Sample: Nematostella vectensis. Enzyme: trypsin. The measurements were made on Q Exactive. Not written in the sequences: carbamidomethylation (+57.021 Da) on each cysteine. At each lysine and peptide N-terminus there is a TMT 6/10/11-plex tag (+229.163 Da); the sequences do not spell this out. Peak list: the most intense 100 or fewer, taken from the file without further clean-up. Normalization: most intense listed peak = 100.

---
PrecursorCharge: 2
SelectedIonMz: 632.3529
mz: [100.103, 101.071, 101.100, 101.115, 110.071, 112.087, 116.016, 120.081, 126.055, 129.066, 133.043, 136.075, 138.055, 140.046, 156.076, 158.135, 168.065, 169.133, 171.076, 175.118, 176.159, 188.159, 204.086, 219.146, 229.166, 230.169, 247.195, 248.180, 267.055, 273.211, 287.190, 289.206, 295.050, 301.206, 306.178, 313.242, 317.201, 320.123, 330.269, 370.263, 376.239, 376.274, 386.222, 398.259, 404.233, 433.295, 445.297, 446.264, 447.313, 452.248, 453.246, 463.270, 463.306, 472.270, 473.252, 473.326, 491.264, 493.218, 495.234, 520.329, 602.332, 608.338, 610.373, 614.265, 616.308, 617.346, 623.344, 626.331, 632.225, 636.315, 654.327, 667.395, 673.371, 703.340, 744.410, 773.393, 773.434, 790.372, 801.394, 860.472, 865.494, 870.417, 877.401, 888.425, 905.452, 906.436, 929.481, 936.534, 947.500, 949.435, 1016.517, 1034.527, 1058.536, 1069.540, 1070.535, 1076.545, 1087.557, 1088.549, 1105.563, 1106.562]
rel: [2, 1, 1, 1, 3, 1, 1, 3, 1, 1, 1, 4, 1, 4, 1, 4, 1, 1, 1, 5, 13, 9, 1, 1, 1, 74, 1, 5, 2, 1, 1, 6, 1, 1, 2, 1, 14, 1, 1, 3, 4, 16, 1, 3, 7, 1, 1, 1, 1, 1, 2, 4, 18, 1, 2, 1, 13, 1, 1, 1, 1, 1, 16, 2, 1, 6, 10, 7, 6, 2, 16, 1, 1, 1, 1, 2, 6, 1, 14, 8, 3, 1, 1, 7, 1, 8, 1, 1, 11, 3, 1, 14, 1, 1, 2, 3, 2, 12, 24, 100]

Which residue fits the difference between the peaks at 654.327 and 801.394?
The spacing comes out at 147.067. That corresponds to phenylalanine (F), residue mass 147.068.

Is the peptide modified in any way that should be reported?
The answer is no.

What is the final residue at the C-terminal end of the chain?
Lysine, written K.

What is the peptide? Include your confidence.
SSSYFSK - 99%

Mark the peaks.
120.081 [Imm-F] | 136.075 [Imm-Y] | 230.169 [cleaved tag] | 289.206 [a_1+] | 317.201 [b_1+] | 376.239 [a_2+] | 376.274 [y_1+] | 386.222 [b_2-H2O+] | 404.233 [b_2+] | 445.297 [y_2-H2O+] | 463.270 [a_3+] | 463.306 [y_2+] | 473.252 [b_3-H2O+] | 491.264 [b_3+] | 610.373 [y_3+] | 623.344 [p-H2O++] | 626.331 [a_4+] | 636.315 [b_4-H2O+] | 654.327 [b_4+] | 773.434 [y_4+] | 801.394 [b_5+] | 860.472 [y_5+] | 870.417 [b_6-H2O+] | 888.425 [b_6+] | 929.481 [y_6-H2O+] | 947.500 [y_6+]